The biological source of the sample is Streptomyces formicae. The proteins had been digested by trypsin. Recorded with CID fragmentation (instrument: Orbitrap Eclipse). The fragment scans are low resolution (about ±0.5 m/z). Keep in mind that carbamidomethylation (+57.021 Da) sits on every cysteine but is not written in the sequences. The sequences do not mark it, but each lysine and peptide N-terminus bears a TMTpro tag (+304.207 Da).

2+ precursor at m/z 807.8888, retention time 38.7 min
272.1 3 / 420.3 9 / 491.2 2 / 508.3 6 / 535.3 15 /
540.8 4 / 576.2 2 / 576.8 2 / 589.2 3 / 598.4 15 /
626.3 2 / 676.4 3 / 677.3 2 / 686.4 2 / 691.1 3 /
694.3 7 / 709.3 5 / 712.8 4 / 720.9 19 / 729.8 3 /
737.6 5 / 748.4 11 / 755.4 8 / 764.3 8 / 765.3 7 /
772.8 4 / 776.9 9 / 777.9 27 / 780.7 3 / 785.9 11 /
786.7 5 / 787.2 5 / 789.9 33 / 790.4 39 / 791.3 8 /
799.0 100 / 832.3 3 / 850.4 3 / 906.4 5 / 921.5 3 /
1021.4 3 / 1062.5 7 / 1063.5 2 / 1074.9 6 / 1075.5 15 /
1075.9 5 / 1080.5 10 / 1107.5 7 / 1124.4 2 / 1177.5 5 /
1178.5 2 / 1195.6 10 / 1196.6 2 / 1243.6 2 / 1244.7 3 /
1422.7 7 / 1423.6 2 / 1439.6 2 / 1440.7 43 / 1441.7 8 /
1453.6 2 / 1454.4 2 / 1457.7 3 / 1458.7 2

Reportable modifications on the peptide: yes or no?
No reportable modification.

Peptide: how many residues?
Peptide length = 11 residues.

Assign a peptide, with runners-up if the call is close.
DDTERGEFADR, probability 0.99

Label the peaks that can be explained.
m/z 272.1: y2-H2O
m/z 420.3: b1
m/z 491.2: y4-NH3
m/z 508.3: y4
m/z 535.3: b2
m/z 540.8: y9 2+
m/z 598.4: y10 2+
m/z 676.4: y6-H2O
m/z 694.3: y6
m/z 720.9: b10 2+
m/z 765.3: b4
m/z 799.0: parent-H2O 2+
m/z 832.3: y7-H2O
m/z 850.4: y7
m/z 921.5: b5
m/z 1062.5: y9-H2O
m/z 1080.5: y9
m/z 1107.5: b7
m/z 1177.5: y10-H2O
m/z 1195.6: y10
m/z 1196.6: y10 13C
m/z 1422.7: b10-H2O
m/z 1440.7: b10
m/z 1441.7: b10 13C

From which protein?
Phosphoglycerate kinase (pgk, A0A291Q5S5), residues 128 to 138.